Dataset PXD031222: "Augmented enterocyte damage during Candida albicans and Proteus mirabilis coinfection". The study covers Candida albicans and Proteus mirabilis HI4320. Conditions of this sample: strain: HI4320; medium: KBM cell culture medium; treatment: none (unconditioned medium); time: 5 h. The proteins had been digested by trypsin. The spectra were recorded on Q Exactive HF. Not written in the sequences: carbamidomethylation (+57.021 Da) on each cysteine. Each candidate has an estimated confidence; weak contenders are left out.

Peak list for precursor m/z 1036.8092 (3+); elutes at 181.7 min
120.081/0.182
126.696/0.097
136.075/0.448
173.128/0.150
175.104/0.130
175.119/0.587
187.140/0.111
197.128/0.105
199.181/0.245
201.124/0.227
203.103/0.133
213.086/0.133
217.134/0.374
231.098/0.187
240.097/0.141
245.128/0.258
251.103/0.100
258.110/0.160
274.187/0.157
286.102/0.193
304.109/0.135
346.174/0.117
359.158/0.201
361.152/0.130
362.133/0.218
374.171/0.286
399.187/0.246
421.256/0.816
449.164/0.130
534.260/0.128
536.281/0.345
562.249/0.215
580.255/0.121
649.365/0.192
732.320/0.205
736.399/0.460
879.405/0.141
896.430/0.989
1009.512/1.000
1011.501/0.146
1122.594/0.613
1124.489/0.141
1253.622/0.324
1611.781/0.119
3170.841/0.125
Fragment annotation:
ion	m/z
y1 +R	175.119
y2 +V	274.187
y3 +F	421.256
y4 +D	536.281
y5 +L	649.365
y6 +S	736.399
y7 +C	896.430
y8 +I	1009.512
y9 +I	1122.594
y13	1611.781
b2 +YS	251.103
b5 +ESL	580.255
y7-NH3	879.405
b3-H2O	362.133
b4-H2O	449.164
b5-H2O	562.249
internal SL-CO	173.128
internal SL	201.124
internal ET-CO	203.103
internal ET-H2O	213.086
internal PF-CO	217.134
internal ET	231.098
internal EQ-H2O	240.097
internal PF	245.128
internal EQ	258.110
internal TEQ	359.158
internal ICS	361.152
internal PFE	374.171
internal PFETEQ	732.320
imm F	120.081
imm Y	136.075
Likeliest peptide: YSESLLDSDNPFETEQMIICSLDFVR
Est. probability: 0.99
Calculated mass: 3107.4104 Da; Mass error: -1.5 ppm; Protein: RNA polymerase-associated protein RapA (rapA, B4F2H6); Taxon: Proteus mirabilis; Precursor neutral mass: 3107.406 Da